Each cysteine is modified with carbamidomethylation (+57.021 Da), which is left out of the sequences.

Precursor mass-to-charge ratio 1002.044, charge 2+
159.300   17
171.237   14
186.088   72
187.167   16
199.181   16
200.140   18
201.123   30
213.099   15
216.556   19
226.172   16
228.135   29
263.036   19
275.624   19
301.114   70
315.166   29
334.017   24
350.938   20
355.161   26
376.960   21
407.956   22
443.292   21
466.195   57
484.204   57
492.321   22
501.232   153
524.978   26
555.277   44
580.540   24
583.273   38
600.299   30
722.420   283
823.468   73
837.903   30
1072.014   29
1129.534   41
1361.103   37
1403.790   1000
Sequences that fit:
1. SLNADVPEQLITPLVSLGH, probability 90%
Modifications: none
Elemental formula: C89H147N23O29
Calculated monoisotopic mass: 2002.0735 Da
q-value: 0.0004
Protein match: Sister chromatid cohesion protein PDS5 homolog A (Pds5a, Q6A026)
Residues: 763-781
Organism: Mus musculus
Neutral mass: 2002.073 Da
Cleavage: one end was not made by the enzyme
Order taken from the database: S1-L2, A4-D5, P7-I11, P13-L17, G18-H19
Interpreted peaks: 213.099 [y2], 722.420 [y7], 823.468 [y8], 1403.790 [y13], 201.123 [b2], 315.166 [b3], 501.232 [b5], 600.299 [b6], 484.204 [b5-NH3], 583.273 [b6-NH3], 186.088 [int NA], 200.140 [int LN-CO], 228.135 [int LN], 301.114 [int NAD], 355.161 [int PEQ]

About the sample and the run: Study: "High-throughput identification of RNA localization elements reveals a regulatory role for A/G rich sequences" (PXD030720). Taxonomy: Mus musculus. Recorded for this sample: material: RNA pull-down eluate from differentiated neuronal cell lysate; extract: desthiobiotinylated RNA affinity purification. Protein cleavage by trypsin. Instrument: Q Exactive HF. The peak lists were processed by MaxQuant, which moves fragments of known charge to their 1+ m/z.